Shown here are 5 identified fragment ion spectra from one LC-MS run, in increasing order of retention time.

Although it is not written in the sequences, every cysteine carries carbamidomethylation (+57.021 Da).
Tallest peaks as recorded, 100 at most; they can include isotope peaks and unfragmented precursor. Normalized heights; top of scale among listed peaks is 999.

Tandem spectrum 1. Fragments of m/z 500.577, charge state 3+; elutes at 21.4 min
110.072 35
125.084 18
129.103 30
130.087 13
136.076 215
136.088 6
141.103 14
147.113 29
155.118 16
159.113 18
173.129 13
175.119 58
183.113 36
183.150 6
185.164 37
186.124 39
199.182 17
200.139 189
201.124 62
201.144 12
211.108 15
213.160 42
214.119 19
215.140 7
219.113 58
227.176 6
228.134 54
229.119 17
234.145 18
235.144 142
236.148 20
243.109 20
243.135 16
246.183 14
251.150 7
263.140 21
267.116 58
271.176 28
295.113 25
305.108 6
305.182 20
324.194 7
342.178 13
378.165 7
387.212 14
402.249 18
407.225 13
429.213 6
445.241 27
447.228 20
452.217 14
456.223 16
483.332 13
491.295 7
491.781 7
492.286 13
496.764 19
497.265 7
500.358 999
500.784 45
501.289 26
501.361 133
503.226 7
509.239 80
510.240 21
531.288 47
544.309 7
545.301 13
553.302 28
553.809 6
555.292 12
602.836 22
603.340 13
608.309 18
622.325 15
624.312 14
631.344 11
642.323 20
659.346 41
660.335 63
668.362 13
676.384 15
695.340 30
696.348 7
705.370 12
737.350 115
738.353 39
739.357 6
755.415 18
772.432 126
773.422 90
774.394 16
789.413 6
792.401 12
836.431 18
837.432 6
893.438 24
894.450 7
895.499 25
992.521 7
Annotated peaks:
147.113  y1
234.145  y2
452.217  y4
509.239  y5
608.309  y6
695.340  y7
214.119  b2
456.223  b4
555.292  b5
642.323  b6
129.103  y1-H2O
130.087  y1-NH3
445.241  y5-CH4SO
544.309  y6-CH4SO
631.344  y7-CH4SO
624.312  b6-H2O
186.124  a2
228.134  internal VGA
342.178  internal VNQ
429.213  internal NQVS
136.076  immonium Y
510.240  y5+i
696.348  y7+i
Candidates: {"NVNQVSYSVGAM[Oxidation]SK": "98%"}
PTMs: oxidation on M12; Order taken from the database: N1-V2, N3-Q4, A11-M12

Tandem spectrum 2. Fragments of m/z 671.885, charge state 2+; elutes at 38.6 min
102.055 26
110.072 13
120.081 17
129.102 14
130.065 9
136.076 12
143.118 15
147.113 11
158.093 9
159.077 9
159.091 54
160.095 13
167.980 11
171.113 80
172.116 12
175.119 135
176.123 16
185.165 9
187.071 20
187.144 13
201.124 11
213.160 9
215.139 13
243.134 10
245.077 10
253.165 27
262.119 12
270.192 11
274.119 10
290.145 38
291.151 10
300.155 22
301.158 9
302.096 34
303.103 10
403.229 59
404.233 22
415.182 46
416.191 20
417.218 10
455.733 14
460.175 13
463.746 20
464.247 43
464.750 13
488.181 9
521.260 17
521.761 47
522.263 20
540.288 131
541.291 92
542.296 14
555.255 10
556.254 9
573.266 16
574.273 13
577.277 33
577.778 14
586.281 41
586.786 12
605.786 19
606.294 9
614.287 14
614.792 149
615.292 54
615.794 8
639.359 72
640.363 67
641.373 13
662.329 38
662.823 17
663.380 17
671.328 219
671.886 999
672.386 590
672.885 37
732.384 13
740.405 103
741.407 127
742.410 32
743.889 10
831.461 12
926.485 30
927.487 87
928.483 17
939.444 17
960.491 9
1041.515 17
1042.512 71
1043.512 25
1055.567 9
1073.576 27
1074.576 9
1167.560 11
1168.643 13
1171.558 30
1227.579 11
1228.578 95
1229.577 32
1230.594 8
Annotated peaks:
175.119  y1
732.384  y6
960.491  y8
1073.576  y9
270.192  b2
1055.567  b9
1168.643  b10
158.093  y1-NH3
253.165  b2-NH3
671.886  parent²⁺
102.055  immonium E
176.123  y1+i
672.386  parent²⁺+i
672.885  parent²⁺+2i
1074.576  y9+i
Candidates: {"LRLEVNMQALR": "90%"}
PTMs: none; Order taken from the database: L1-R2, E4-V5, N6-A9

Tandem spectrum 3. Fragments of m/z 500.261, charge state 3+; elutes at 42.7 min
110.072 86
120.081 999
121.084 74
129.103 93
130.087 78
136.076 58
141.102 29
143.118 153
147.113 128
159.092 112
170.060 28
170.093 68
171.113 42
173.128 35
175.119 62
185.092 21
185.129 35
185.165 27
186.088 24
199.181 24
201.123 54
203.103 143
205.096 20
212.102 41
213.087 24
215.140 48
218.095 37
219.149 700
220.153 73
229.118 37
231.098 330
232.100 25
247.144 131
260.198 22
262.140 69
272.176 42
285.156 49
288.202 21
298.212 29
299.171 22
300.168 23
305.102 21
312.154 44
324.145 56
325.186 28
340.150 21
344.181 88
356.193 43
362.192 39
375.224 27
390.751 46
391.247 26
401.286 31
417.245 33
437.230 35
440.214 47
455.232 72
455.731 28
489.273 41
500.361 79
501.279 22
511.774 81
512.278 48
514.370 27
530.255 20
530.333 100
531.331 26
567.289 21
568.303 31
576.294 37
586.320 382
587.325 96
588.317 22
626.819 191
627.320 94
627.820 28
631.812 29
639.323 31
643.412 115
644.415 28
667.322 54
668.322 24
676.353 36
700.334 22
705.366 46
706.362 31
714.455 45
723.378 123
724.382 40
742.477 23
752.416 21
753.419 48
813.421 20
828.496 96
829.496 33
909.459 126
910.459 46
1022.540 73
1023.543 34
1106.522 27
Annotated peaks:
147.113  y1
262.140  y2
375.224  y3
586.320  y5
723.378  y6
362.192  y6²⁺
909.459  y7
455.232  y7²⁺
1022.540  y8
511.774  y8²⁺
576.294  y9²⁺
626.819  y10²⁺
676.353  y11²⁺
247.144  b2
129.103  y1-H2O
130.087  y1-NH3
568.303  y5-H2O
705.366  y6-H2O
567.289  y9-H2O²⁺
219.149  a2
173.128  internal VT-CO
201.123  internal VT
203.103  internal TE-CO
212.102  internal PN
213.087  internal TE-H2O
229.118  internal ID
231.098  internal TE
272.176  internal IW-CO
300.168  internal IW
324.145  internal WH
325.186  internal PNI
344.181  internal TEI
437.230  internal IWH
440.214  internal PNID
110.072  immonium H
120.081  immonium F
159.092  immonium W
121.084  immonium F+i
220.153  a2+i
232.100  internal TE+i
455.731  y7²⁺+i
512.278  y8²⁺+i
587.325  y5+i
627.320  y10²⁺+i
627.820  y10²⁺+2i
724.382  y6+i
910.459  y7+i
1023.543  y8+i
Candidates: {"FVTEIWHPNIDK": "99%"}
PTMs: none; Order taken from the database: P8-N9
Further peaks fit a co-eluting peptide: GINAILLER, charge 2, m/z 499.80; its peaks: b2 171.113, y1 175.119, b3 285.156, b4 356.193, y3 417.245, y4 530.333, y5 643.412, y6 714.455, y7 828.496

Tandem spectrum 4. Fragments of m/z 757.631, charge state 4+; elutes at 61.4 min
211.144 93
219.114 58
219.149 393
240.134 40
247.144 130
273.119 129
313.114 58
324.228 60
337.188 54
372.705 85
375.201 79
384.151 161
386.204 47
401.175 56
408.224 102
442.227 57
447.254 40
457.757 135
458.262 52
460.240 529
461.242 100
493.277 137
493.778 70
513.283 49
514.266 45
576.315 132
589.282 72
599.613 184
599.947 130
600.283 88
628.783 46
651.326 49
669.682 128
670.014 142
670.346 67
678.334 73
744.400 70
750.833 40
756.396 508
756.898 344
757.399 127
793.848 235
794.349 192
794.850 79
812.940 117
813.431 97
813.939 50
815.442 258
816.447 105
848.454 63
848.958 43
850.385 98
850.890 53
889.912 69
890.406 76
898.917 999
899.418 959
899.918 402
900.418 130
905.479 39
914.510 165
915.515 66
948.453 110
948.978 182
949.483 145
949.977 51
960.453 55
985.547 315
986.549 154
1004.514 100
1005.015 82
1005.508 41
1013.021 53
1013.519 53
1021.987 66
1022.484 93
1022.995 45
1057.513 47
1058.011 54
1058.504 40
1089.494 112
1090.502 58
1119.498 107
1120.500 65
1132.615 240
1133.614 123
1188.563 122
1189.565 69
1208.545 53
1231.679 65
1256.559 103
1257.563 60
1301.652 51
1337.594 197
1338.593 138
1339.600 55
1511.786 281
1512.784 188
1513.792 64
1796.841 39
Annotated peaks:
460.240  y4
589.282  y5
1119.498  y10
1256.559  y11
628.783  y11²⁺
793.848  y14²⁺
850.385  y15²⁺
1796.841  y16
898.917  y16²⁺
599.613  y16³⁺
948.453  y17²⁺
1021.987  y18²⁺
1057.513  y19²⁺
576.315  b5
337.188  b6²⁺
744.400  b7
372.705  b7²⁺
815.442  b8
408.224  b8²⁺
914.510  b9
457.757  b9²⁺
985.547  b10
493.277  b10²⁺
1132.615  b11
1231.679  b12
442.227  y4-H2O
889.912  y16-H2O²⁺
211.144  internal PI
219.114  internal AF
219.149  internal FV-CO
240.134  internal PAA
247.144  internal FV
678.334  internal PISGWH
458.262  b9²⁺+i
461.242  y4+i
493.778  b10²⁺+i
599.947  y16³⁺+i
600.283  y16³⁺+2i
794.349  y14²⁺+i
794.850  y14²⁺+2i
816.447  b8+i
850.890  y15²⁺+i
890.406  y16-H2O²⁺+i
899.418  y16²⁺+i
899.918  y16²⁺+2i
900.418  y16²⁺+3i
915.515  b9+i
986.549  b10+i
1022.484  y18²⁺+i
1058.011  y19²⁺+i
1058.504  y19²⁺+2i
1120.500  y10+i
1133.614  b11+i
1257.563  y11+i
Candidates: {"KIGYNPAAVAFVPISGWHGDNMLEPSEK": "99%"}
PTMs: none; Order taken from the database: K1-N5, S15-W17, G19-L23, P25-K28

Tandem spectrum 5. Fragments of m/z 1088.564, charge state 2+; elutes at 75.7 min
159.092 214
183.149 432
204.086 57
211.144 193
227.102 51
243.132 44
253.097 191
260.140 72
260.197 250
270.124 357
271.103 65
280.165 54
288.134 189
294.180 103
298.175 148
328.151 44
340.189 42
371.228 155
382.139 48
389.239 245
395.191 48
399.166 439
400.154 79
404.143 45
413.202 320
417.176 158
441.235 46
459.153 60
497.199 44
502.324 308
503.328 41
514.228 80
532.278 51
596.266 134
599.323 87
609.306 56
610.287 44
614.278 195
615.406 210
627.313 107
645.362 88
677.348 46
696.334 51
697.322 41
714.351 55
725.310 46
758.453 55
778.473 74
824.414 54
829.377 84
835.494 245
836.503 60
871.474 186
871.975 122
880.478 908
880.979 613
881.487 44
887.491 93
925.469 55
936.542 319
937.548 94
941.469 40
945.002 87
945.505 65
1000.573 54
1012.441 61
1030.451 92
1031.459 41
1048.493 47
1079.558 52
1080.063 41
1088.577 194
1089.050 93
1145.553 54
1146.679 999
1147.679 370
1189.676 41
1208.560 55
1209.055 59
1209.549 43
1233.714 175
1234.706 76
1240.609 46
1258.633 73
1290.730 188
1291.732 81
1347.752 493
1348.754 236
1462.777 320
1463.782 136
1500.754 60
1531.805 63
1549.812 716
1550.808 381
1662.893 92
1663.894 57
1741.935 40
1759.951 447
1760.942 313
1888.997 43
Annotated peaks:
260.197  y2
389.239  y3
502.324  y4
615.406  y5
778.473  y6
835.494  y7
936.542  y8
1146.679  y10
1233.714  y11
1290.730  y12
1347.752  y13
1462.777  y14
1549.812  y15
1662.893  y16
1759.951  y17
880.478  y17²⁺
1888.997  y18
945.002  y18²⁺
288.134  b2
417.176  b3
514.228  b4
627.313  b5
714.351  b6
829.377  b7
1030.451  b10
371.228  y3-H2O
1531.805  y15-H2O
1741.935  y17-H2O
871.474  y17-H2O²⁺
270.124  b2-H2O
399.166  b3-H2O
609.306  b5-H2O
696.334  b6-H2O
1012.441  b10-H2O
260.140  a2
599.323  a5
1079.558  parent-H2O²⁺
183.149  internal PI-CO
211.144  internal PI
227.102  internal EP
243.132  internal IE
280.165  internal PIS-H2O
298.175  internal PIS
328.151  internal TEP
340.189  internal EPI
413.202  internal PISD
441.235  internal TEPI
532.278  internal PITGY
645.362  internal PITGYI
159.092  immonium W
503.328  y4+i
836.503  y7+i
871.975  y17-H2O²⁺+i
880.979  y17²⁺+i
881.487  y17²⁺+2i
937.548  y8+i
945.505  y18²⁺+i
1031.459  b10+i
1080.063  parent-H2O²⁺+i
1147.679  y10+i
1234.706  y11+i
1291.732  y12+i
1348.754  y13+i
1463.782  y14+i
1550.808  y15+i
1663.894  y16+i
1760.942  y17+i
Candidates: {"WTEPISDGGSPITGYIIELK": "99%"}
PTMs: none; Order taken from the database: W1-T2, P11-I12, L19-K20

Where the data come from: The sample was obtained from Psylliodes chrysocephalus. The study asks whether the microRNA pathway regulates obligatory summer dormancy (aestivation) in the cabbage stem flea beetle. Female adults fed dsRNA against Dicer-1 and Drosha, or control dsRNA against GFP, were sampled before aestivation (5 days) and during aestivation (15 days), with controls also at 30 days. Whole-body proteomes were compared by label-free quantification. Recorded for this sample: material: whole body, adult females (pool of 4). Enzymatic digestion was performed using trypsin. Measured on Q Exactive (HCD).